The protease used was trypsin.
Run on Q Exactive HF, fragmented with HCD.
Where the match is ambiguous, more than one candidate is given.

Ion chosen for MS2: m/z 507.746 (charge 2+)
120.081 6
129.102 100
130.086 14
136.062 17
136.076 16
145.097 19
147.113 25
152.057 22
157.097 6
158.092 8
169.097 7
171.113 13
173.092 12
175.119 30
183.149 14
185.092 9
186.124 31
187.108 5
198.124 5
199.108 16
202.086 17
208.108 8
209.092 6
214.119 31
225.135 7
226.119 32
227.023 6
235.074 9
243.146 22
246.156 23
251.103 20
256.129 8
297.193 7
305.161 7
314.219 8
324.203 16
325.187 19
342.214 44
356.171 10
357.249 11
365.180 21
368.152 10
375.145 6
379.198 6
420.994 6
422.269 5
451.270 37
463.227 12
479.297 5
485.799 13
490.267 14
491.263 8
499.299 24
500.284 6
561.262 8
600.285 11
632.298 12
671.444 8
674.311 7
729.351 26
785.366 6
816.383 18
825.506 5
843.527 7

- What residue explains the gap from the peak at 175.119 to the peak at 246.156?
  Spacing 71.037 -> alanine (A), residue mass 71.037.

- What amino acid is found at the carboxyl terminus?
  The residue is arginine (R).

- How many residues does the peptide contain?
  It contains 10 residues.

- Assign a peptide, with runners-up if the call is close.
  TPSPAAEDAR
Confidence: firm, 99%

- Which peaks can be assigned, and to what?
  175.12 -> y1 | 246.16 -> y2 | 561.26 -> y5 | 632.30 -> y6 | 729.35 -> y7 | 365.18 -> y7 2+ | 816.38 -> y8 | 199.11 -> b2 | 158.09 -> y1-NH3 | 356.17 -> y7-H2O 2+ | 171.11 -> a2

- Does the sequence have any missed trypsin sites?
  Missed cleavages: none.

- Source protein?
  Symplekin (SYMPK, Q92797), residues 1257 to 1266.